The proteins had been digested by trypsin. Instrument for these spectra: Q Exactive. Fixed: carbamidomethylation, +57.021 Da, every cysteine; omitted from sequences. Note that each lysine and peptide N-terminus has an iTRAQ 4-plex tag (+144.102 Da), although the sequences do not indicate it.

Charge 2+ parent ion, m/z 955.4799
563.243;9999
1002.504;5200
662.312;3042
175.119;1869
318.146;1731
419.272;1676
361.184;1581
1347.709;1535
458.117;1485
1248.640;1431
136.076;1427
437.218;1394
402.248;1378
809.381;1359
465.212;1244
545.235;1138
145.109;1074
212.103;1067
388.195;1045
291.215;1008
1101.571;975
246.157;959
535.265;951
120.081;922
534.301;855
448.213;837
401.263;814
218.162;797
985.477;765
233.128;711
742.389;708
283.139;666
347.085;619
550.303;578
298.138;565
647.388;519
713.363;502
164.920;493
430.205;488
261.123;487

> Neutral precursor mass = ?
1908.945 Da; that is (m/z − 1.00728) times 2.

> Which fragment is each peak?
175.12 is y_1 +R | 742.39 is y_6 | 1002.50 is y_8 +PY | 1101.57 is y_9 +V | 1248.64 is y_10 +F | 1347.71 is y_11 +V | 246.16 is b_1 +T | 361.18 is b_2 +D | 448.21 is b_3 +S | 563.24 is b_4 +D | 662.31 is b_5 +V | 809.38 is b_6 +F | 985.48 is y_8-17 | 430.21 is b_3-18 | 545.24 is b_4-18 | 218.16 is a_1 | 233.13 is internal PY-28 | 261.12 is internal PY | 318.15 is internal PYG | 465.21 is internal PYGF | 120.08 is immonium F | 136.08 is immonium Y | 145.11 is whole tag

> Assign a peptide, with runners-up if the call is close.
TDSDVFVPYGFLYSR (99%)